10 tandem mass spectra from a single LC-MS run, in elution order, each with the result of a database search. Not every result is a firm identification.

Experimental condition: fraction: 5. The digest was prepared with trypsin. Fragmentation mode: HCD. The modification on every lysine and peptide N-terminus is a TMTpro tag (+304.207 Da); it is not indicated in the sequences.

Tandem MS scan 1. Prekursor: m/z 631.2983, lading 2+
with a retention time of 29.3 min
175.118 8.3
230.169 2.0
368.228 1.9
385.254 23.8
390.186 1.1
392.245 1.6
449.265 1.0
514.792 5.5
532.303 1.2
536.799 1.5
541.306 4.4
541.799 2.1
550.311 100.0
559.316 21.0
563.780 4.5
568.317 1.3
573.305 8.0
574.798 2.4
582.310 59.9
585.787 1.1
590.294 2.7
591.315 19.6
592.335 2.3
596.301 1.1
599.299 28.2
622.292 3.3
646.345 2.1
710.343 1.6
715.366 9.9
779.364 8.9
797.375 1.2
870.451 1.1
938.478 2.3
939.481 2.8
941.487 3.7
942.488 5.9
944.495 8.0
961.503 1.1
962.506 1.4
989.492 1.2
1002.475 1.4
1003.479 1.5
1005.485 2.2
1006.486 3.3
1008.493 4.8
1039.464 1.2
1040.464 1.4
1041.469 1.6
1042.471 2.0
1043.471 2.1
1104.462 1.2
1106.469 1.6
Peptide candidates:
* SGM(+15.99)NS(+79.97)PLR (confidence 0.99)
Formula: C42[13C]7H86N13[15N]2O19PS
Matched peaks: {"y(1)": 175.118, "y(3)-NH3": 368.228, "y(3)": 385.254, "b(1)": 392.245, "b(2)": 449.265, "b(3)-CH4SO": 532.303, "parent-H3PO4^2+": 582.310, "b(3)": 596.301, "parent-CH4SO^2+": 599.299, "parent-H2O^2+": 622.292, "b(4)-CH4SO": 646.345, "b(4)": 710.343, "b(5)-H3PO4": 779.364, "b(7)-H3PO4": 989.492}

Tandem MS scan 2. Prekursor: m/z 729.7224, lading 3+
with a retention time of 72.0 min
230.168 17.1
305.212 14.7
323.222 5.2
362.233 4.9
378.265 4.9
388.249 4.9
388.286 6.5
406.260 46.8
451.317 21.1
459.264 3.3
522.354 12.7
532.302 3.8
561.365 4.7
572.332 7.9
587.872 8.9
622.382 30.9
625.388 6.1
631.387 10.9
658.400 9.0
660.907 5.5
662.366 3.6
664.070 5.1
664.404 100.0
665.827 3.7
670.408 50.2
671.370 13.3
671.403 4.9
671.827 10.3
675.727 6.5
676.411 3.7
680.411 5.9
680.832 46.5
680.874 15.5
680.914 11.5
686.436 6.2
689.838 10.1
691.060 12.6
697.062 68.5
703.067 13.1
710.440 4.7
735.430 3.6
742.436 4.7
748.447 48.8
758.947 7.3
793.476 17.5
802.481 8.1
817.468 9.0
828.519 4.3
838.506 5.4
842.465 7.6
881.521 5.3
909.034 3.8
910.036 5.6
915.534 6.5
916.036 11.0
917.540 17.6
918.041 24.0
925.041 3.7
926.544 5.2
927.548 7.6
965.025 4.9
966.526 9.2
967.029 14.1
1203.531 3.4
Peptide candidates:
* TPS(+79.97)VAKS(+79.97)PEAK (confidence 0.95)
Formula: C72[13C]21H160N16[15N]6O32P2
Matched peaks: {"tag ion": 305.212, "a(1)": 378.265, "b(1)": 406.260, "y(1)": 451.317, "y(2)": 522.354, "b(3)-H3PO4": 572.332, "b(6)-H3PO4^2+": 587.872, "y(6)-H3PO4^2+": 625.388, "y(7)-H3PO4^2+": 660.907, "b(7)-H3PO4^2+": 671.370, "b(4)-H3PO4": 671.403, "parent-H3PO4^3+": 697.062, "y(8)-H3PO4^2+": 710.440, "b(5)-H3PO4": 742.436, "y(4)": 748.447, "y(5)-H3PO4": 817.468, "y(10)-H3PO4^2+": 842.465}

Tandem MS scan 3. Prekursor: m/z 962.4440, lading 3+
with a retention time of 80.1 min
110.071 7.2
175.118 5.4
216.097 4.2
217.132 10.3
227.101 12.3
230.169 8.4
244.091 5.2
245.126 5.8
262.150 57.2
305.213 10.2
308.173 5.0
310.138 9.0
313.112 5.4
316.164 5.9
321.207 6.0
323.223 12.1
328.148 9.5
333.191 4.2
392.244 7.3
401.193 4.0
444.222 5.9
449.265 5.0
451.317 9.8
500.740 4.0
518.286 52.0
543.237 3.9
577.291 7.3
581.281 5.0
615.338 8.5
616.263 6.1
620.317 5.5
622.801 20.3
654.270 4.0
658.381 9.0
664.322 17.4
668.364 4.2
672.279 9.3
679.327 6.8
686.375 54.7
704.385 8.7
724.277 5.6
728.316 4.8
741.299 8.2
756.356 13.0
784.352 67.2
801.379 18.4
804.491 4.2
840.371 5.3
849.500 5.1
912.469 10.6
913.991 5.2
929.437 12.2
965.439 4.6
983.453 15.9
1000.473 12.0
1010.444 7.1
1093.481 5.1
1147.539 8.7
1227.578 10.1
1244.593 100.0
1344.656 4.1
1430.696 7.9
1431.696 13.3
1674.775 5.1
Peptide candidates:
* SGS(+79.97)PAPETTNESVPFAQHSSLDSR (confidence 0.99)
Formula: C112[13C]7H187N32[15N]2O47P
Matched peaks: {"immonium H": 110.071, "y(1)": 175.118, "int TN": 216.097, "int PF-CO": 217.132, "int PE": 227.101, "int NE": 244.091, "int PF": 245.126, "y(2)": 262.150, "tag ion": 305.213, "int PET-H2O": 310.138, "int PFA": 316.164, "int PET": 328.148, "b(1)": 392.244, "y(7)^2+": 401.193, "int PFAQ": 444.222, "b(2)": 449.265, "y(9)^2+": 500.740, "b(3)-H3PO4": 518.286, "int PETTN": 543.237, "y(5)": 577.291, "int PFAQH": 581.281, "b(4)-H3PO4": 615.338, "b(3)": 616.263, "y(11)^2+": 622.801, "y(6)": 664.322, "int PETTNE": 672.279, "b(5)-H3PO4": 686.375, "a(5)": 756.356, "b(5)": 784.352, "y(7)": 801.379, "b(7)-H3PO4": 912.469, "y(8)": 929.437, "y(9)-NH3": 983.453, "y(9)": 1000.473, "b(7)": 1010.444, "b(8)-H2O": 1093.481, "y(10)": 1147.539, "y(11)-NH3": 1227.578, "y(11)": 1244.593, "y(13)": 1430.696, "y(13) 13C": 1431.696}

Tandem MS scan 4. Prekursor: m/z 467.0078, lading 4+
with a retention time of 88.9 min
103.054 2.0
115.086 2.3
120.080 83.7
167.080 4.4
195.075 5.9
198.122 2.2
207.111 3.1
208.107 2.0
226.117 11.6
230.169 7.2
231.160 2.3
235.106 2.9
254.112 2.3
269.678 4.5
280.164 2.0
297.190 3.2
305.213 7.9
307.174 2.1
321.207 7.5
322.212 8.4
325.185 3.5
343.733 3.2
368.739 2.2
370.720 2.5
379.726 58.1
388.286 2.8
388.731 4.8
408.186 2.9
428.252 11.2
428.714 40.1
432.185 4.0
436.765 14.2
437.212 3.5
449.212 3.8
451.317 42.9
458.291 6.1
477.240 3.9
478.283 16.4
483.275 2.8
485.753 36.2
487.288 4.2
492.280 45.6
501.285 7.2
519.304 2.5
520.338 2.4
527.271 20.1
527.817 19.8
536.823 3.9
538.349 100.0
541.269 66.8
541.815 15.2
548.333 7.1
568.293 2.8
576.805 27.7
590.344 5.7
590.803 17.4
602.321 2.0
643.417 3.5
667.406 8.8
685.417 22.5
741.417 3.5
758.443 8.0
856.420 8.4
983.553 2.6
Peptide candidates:
* RIS(+79.97)DPQVFSK (confidence 0.95)
Formula: C68[13C]14H136N17[15N]4O25P
Matched peaks: {"immonium F": 120.080, "int PQ-CO": 198.122, "int FS-CO": 207.111, "int PQ": 226.117, "b(1)^2+": 231.160, "int FS": 235.106, "y(2)^2+": 269.678, "tag ion": 305.213, "b(3)-H3PO4^2+": 322.212, "int PQV": 325.185, "b(4)-H3PO4^2+": 379.726, "b(5)-H3PO4^2+": 428.252, "b(4)^2+": 428.714, "y(1)": 451.317, "b(5)^2+": 477.240, "b(6)-H3PO4^2+": 492.280, "y(2)-H2O": 520.338, "y(2)": 538.349, "b(6)^2+": 541.269, "b(7)-H3PO4^2+": 541.815, "b(7)^2+": 590.803, "b(3)-H3PO4": 643.417, "y(3)-H2O": 667.406, "y(3)": 685.417, "b(4)-H3PO4": 758.443, "b(4)": 856.420, "b(6)-H3PO4": 983.553}

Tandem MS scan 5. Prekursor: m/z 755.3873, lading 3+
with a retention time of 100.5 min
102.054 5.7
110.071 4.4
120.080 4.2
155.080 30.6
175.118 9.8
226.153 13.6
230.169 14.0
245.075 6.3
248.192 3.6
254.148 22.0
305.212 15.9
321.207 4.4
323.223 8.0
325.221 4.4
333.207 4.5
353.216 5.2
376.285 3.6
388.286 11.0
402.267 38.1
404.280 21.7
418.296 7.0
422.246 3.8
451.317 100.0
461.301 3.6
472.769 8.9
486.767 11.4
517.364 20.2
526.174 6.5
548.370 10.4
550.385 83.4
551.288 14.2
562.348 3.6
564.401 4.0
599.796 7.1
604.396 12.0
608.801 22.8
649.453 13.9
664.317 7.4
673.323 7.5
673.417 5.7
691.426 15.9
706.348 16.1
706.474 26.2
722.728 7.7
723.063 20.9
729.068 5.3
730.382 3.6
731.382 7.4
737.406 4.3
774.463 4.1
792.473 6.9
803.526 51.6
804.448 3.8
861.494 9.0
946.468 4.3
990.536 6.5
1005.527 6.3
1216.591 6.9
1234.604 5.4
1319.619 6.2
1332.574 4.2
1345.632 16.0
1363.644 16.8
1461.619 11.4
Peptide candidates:
* VLSSTS(+79.97)EEDEPGVVK (confidence 0.95)
Formula: C82[13C]14H161N18[15N]4O37P
Matched peaks: {"immonium E": 102.054, "int PG": 155.080, "int ED": 245.075, "int PGV": 254.148, "tag ion": 305.212, "int PGVV": 353.216, "a(1)": 376.285, "y(5)^2+": 402.267, "b(1)": 404.280, "y(1)": 451.317, "b(2)": 517.364, "y(2)": 550.385, "b(3)": 604.396, "y(3)": 649.453, "b(4)-H2O": 673.417, "b(4)": 691.426, "y(4)": 706.474, "parent-H3PO4^3+": 722.728, "b(5)-H2O": 774.463, "b(5)": 792.473, "y(5)": 803.526, "b(6)-H3PO4": 861.494, "b(7)-H3PO4": 990.536, "b(9)-H3PO4": 1234.604, "b(9)": 1332.574, "b(10)-H3PO4": 1363.644, "b(10)": 1461.619}

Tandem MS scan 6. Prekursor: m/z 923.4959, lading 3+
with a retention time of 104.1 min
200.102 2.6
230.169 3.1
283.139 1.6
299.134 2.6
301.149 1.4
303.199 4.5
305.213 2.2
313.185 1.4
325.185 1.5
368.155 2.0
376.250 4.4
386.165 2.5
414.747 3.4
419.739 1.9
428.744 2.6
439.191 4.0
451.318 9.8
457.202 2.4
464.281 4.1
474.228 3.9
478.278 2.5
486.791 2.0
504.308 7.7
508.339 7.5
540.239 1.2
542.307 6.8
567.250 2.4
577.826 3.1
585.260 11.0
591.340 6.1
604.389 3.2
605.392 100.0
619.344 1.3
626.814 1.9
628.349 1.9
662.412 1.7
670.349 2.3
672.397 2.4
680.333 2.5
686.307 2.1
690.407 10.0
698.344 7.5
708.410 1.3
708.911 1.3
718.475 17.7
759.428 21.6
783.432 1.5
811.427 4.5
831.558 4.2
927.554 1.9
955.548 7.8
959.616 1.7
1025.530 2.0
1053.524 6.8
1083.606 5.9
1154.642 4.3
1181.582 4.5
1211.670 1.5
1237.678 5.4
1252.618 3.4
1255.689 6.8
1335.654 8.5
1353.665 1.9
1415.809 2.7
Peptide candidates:
* AQSVS(+79.97)PVQATPSGGSAQLLPGK (confidence 0.99)
Formula: C105[13C]14H201N28[15N]4O40P
Matched peaks: {"int QA": 200.102, "int QAT-H2O": 283.139, "int PSGG": 299.134, "int QAT": 301.149, "y(3)^2+": 303.199, "tag ion": 305.213, "int AQL": 313.185, "int PVQ": 325.185, "b(1)": 376.250, "int PSGGS": 386.165, "y(1)": 451.318, "int PSGGSA": 457.202, "b(2)": 504.308, "y(2)": 508.339, "b(3)": 591.340, "y(3)": 605.392, "a(4)": 662.412, "b(4)-H2O": 672.397, "b(4)": 690.407, "y(12)^2+": 708.410, "y(12)^2+ 13C": 708.911, "y(4)": 718.475, "b(5)-H3PO4": 759.428, "y(5)": 831.558, "b(7)-H3PO4": 955.548, "y(6)": 959.616, "a(7)": 1025.530, "b(7)": 1053.524, "b(8)-H3PO4": 1083.606, "b(9)-H3PO4": 1154.642, "b(8)": 1181.582, "b(9)": 1252.618, "b(10)-H3PO4": 1255.689, "b(10)-H2O": 1335.654, "b(10)": 1353.665, "y(12)": 1415.809}

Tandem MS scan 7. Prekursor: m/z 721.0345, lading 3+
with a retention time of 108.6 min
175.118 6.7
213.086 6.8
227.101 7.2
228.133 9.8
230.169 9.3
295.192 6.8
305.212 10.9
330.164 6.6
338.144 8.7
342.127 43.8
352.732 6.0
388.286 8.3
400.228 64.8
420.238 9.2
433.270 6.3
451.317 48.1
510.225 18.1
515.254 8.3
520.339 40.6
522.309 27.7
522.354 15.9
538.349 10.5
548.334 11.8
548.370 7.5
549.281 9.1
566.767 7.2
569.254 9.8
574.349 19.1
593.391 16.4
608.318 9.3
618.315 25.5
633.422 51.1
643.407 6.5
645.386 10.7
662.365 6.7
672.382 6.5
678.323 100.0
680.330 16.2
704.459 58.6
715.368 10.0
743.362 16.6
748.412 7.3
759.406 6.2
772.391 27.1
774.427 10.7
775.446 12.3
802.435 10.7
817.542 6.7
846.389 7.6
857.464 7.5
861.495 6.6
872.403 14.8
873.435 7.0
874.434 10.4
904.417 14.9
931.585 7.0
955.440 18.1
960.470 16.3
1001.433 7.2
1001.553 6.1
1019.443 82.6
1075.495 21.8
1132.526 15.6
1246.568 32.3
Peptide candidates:
* DEEPEDINIAIS(+79.97)K (confidence 0.99)
Formula: C78[13C]14H152N17[15N]4O35P
Matched peaks: {"int EP": 227.101, "int IN": 228.133, "tag ion": 305.212, "int PED": 342.127, "y(4)-H3PO4^2+": 352.732, "b(1)": 420.238, "y(1)": 451.317, "y(2)-H3PO4": 520.339, "b(2)": 549.281, "int PEDIN": 569.254, "y(2)": 618.315, "y(3)-H3PO4": 633.422, "b(3)": 678.323, "y(4)-H3PO4": 704.459, "y(4)": 802.435, "y(5)-H3PO4": 817.542, "b(5)": 904.417, "y(6)-H3PO4": 931.585, "b(6)-H2O": 1001.433, "b(6)": 1019.443, "b(7)": 1132.526, "b(8)": 1246.568}

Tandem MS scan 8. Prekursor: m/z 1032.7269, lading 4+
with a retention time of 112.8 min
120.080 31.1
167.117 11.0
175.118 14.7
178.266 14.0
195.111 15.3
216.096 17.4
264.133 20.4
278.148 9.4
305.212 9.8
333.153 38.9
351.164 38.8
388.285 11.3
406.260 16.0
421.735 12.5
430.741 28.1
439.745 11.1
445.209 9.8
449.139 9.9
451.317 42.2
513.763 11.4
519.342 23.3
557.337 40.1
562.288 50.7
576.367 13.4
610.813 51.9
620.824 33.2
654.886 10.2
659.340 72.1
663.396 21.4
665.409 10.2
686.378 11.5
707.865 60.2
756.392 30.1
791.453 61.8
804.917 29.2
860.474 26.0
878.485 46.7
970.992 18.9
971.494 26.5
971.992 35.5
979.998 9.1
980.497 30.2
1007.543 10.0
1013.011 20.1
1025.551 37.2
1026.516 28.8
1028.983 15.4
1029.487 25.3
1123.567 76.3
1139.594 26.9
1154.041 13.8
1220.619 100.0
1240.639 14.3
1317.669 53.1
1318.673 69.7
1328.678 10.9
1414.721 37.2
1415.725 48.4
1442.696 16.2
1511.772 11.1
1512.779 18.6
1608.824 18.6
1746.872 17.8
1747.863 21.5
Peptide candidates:
* TLGSQSFNTSDSTM(+15.99)LT(+79.97)PPSS(+79.97)PPPPPPPNEEPATLR (confidence 0.40)
* TLGSQSFNTSDS(+79.97)TM(+15.99)LTPPSS(+79.97)PPPPPPPNEEPATLR (confidence 0.20)
* TLGSQSFNTSDST(+79.97)M(+15.99)LTPPSS(+79.97)PPPPPPPNEEPATLR (confidence 0.10)
* TLGSQSFNTSDSTM(+15.99)LT(+79.97)PPS(+79.97)SPPPPPPPNEEPATLR (confidence 0.10)
The site of the modification is ambiguous.
Matched peaks (first sequence): {"immonium F": 120.080, "int PP-CO": 167.117, "y(1)": 175.118, "int PP": 195.111, "int SQ": 216.096, "tag ion": 305.212, "b(1)": 406.260, "int PPSS(+79.97)": 449.139, "y(9)^2+": 513.763, "b(2)": 519.342, "y(5)": 557.337, "y(10)^2+": 562.288, "b(3)": 576.367, "y(11)^2+": 610.813, "y(12)^2+": 659.340, "b(4)": 663.396, "y(6)": 686.378, "y(13)^2+": 707.865, "y(14)^2+": 756.392, "b(5)": 791.453, "y(15)^2+": 804.917, "b(6)-H2O": 860.474, "b(6)": 878.485, "y(19)-H3PO4^2+": 979.998, "b(7)-H2O": 1007.543, "b(7)": 1025.551, "y(9)": 1026.516, "y(19)^2+": 1028.983, "y(19)^2+ 13C": 1029.487, "y(10)": 1123.567, "b(8)": 1139.594, "y(11)": 1220.619, "b(9)": 1240.639, "y(12)": 1317.669, "y(12) 13C": 1318.673, "y(13)": 1414.721, "y(13) 13C": 1415.725, "b(11)": 1442.696, "y(14)": 1511.772, "y(14) 13C": 1512.779, "y(15)": 1608.824}

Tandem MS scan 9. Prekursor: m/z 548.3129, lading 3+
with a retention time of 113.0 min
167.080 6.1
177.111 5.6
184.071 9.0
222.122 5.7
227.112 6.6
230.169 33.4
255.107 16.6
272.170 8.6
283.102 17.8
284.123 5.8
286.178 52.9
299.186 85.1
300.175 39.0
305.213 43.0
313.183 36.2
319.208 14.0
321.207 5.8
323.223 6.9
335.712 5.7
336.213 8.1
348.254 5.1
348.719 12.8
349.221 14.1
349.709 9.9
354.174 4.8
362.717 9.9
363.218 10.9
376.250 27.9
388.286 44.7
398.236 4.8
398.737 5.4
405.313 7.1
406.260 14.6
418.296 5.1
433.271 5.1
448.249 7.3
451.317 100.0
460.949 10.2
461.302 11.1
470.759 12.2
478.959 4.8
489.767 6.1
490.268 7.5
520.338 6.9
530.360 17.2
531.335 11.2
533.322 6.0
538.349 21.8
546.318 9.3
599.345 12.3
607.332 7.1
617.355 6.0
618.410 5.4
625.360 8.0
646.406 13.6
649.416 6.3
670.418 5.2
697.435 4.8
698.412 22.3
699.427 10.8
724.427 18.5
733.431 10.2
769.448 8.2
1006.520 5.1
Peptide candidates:
* SLLDDWASK (confidence 0.20)
* TPPVLPAPLT(+79.97)PR (confidence 0.10)
The fragments do not clearly separate these candidates.
Matched peaks (first sequence): {"tag ion": 305.213, "y(4)^2+": 398.236, "y(1)": 451.317, "y(2)-H2O": 520.338, "y(2)": 538.349, "b(3)": 618.410, "b(4)": 733.431}

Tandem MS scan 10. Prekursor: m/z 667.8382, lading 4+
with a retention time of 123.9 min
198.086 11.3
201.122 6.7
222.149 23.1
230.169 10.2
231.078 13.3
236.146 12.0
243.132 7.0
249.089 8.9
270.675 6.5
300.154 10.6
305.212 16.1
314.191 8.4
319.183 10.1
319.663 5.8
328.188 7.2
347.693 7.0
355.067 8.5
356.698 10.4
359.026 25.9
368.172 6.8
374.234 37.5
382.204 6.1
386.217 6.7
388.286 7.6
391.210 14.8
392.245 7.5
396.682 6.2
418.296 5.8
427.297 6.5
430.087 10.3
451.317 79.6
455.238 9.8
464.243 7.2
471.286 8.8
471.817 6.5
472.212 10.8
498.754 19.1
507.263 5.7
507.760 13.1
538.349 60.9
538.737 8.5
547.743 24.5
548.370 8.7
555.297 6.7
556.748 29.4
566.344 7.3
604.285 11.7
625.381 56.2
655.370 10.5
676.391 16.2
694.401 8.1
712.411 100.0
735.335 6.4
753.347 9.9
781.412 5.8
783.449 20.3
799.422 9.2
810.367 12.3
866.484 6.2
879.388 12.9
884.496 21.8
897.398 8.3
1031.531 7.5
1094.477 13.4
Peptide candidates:
* S(+79.97)PPSGSQSLLEGIM(+15.99)TASSSK (confidence 0.99)
Formula: C97[13C]14H189N24[15N]4O42PS
Matched peaks: {"int SL": 201.122, "int M(+15.99)T-H2O": 231.078, "int LE": 243.132, "int M(+15.99)T": 249.089, "int LEG": 300.154, "tag ion": 305.212, "y(1)": 451.317, "b(2)-H3PO4": 471.286, "b(1)": 472.212, "y(7)-H2O^2+": 507.263, "y(7)-NH3^2+": 507.760, "y(2)": 538.349, "y(3)": 625.381, "b(4)-H3PO4": 655.370, "y(4)-H2O": 694.401, "y(4)": 712.411, "b(4)-H2O": 735.335, "b(4)": 753.347, "y(5)": 783.449, "b(6)-H3PO4": 799.422, "b(5)": 810.367, "y(6)-H2O": 866.484, "b(6)-H2O": 879.388, "y(6)": 884.496, "b(6)": 897.398, "y(7)": 1031.531, "b(8)-H2O": 1094.477}